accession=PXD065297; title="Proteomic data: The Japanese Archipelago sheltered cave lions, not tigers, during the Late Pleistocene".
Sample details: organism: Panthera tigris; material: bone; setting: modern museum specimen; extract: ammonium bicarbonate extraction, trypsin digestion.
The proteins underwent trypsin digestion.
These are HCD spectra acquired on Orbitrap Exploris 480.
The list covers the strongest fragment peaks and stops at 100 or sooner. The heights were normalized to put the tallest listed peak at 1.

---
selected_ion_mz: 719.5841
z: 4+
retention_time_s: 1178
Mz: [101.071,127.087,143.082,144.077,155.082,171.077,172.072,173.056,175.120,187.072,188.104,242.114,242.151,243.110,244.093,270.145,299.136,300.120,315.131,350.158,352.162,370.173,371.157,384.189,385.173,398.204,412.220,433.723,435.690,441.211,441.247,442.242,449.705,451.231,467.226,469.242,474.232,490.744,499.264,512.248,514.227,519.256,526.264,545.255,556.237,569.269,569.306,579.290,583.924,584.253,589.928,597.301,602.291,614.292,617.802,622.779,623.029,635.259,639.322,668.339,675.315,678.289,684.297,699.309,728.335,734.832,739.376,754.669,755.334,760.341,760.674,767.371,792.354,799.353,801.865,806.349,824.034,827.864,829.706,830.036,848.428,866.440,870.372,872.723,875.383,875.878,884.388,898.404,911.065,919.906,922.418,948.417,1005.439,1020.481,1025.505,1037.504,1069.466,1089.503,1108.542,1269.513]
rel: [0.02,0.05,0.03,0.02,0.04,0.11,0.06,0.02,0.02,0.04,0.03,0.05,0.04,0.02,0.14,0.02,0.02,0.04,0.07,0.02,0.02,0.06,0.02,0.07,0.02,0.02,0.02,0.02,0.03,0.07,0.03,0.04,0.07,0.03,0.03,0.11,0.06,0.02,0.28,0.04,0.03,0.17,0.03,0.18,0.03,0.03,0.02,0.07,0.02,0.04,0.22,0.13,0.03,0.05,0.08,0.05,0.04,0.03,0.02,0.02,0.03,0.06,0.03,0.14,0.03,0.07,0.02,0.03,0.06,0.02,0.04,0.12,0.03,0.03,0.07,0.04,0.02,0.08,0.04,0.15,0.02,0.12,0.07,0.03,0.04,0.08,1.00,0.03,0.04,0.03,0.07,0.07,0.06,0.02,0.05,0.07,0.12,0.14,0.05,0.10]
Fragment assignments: 175.12: y1, 442.24: y4, 499.26: y5, 614.29: y6, 728.34: y7, 898.40: y9, 449.71: y9++, 1069.47: y11, 699.31: y14++, 734.83: y15++, 799.35: y16++, 827.86: y17++, 884.39: y18++, 589.93: y18+++, 919.91: y19++, 948.42: y20++, 1005.44: y21++, 760.34: y24+++, 155.08: b2, 242.11: b3, 299.14: b4, 370.17: b5, 469.24: b6, 526.26: b7, 597.30: b8, 767.37: b10, 866.44: b11, 1037.50: b13, 1108.54: b14, 875.38: y18-H2O++, 875.88: y18-NH3++, 352.16: b5-H2O, 451.23: b6-H2O, 579.29: b8-H2O, 848.43: b11-H2O, 1020.48: b13-NH3, 127.09: a2, 441.25: a6, 569.31: a8, 739.38: a10, 143.08: int. P[+15.9949]G-CO, 144.08: int. NG-CO, 171.08: int. P[+15.9949]G, 172.07: int. NG, 173.06: int. DG, 187.07: int. GE, 243.11: int. NGA, 270.15: int. P[+15.9949]GV, 300.12: int. P[+15.9949]GE, 315.13: int. GEAG, 371.16: int. AP[+15.9949]GE, 384.19: int. P[+15.9949]GVN, 412.22: int. PSGAV, 441.21: int. P[+15.9949]GVNG, 512.25: int. P[+15.9949]GVNGA, 760.67: y24+++ M+1
Call: GPSGAVGAP[+15.9949]GVNGAP[+15.9949]GEAGRDGNP[+15.9949]GNDGPP[+15.9949]GR
Certainty: medium
Observed mass: 2874.307 Da